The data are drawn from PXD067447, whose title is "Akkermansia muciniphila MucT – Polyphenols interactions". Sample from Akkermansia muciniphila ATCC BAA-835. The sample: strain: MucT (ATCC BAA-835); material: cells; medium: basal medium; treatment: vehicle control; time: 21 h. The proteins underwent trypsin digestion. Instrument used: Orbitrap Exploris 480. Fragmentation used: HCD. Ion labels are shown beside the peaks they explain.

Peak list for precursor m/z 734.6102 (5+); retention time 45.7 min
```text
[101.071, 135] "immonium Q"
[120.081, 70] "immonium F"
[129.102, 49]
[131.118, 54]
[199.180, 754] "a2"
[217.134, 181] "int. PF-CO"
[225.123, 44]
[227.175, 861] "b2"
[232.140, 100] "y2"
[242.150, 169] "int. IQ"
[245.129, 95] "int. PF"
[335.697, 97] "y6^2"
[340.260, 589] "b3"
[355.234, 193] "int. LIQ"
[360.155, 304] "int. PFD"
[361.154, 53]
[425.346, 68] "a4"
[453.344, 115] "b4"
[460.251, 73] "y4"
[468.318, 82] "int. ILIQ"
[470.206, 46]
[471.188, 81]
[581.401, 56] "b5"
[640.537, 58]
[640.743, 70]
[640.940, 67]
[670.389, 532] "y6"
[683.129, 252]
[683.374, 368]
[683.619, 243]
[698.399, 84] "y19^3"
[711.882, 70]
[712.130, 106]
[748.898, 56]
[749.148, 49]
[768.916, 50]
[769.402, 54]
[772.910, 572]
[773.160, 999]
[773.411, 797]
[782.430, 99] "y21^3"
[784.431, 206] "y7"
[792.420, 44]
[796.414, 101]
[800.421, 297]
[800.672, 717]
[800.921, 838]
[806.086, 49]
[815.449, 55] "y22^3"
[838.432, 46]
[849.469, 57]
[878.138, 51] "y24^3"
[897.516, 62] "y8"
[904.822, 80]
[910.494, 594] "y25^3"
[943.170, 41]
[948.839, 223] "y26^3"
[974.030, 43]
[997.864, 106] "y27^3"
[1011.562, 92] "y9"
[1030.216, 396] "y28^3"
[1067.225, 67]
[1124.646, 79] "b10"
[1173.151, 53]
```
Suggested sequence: LILIQPFDPSTVHDIGRAINESKLNLNPLVEGR
Confidence: 0.99
Modifications: none
Theoretical neutral mass: 3668.0050 Da
Error: +2.6 ppm
Intensity explained: 50%
Cleavages seen: 18 of 32
Protein: Ribosome-recycling factor (frr, B2UKL9)